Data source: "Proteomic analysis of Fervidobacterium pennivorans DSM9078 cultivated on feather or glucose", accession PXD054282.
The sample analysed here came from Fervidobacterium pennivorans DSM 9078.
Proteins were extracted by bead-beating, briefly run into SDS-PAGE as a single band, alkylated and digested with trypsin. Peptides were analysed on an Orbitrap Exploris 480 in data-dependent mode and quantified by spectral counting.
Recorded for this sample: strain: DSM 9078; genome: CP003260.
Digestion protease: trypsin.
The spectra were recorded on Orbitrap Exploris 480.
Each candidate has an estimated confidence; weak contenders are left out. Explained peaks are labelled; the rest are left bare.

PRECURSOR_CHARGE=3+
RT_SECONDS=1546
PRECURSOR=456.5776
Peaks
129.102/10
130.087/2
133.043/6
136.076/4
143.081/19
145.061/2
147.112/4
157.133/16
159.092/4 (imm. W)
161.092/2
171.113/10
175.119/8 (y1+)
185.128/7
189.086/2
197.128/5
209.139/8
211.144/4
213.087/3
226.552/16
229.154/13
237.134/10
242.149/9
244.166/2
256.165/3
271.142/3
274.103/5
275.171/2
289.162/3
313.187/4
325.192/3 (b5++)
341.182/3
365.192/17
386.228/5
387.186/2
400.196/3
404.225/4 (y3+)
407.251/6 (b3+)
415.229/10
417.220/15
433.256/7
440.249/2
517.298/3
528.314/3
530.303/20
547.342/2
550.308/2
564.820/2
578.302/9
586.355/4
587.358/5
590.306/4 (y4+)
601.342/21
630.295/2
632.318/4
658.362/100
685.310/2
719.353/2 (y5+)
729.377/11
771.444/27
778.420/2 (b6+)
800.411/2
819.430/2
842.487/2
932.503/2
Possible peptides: {"LRHLEEWTQR": "90%"}
Calculated monoisotopic mass: 1366.7106 Da
From protein: PLP-dependent enzyme possibly involved in cell wall biogenesis (Ferpe_0596, H9UB33)
Residues: 247-256
Order not fixed by the main ion series: L1-H3, L4-E5, T8-Q9
Likely interfering peptide: AALGAIQNR/2 at m/z 457.26, with b2+ 143.081, b3+ 256.165, y2+ 289.162, b4+ 313.187, y3+ 417.220, y4+ 530.303, y5+ 601.342, y6+ 658.362, y7+ 771.444, y8+ 842.487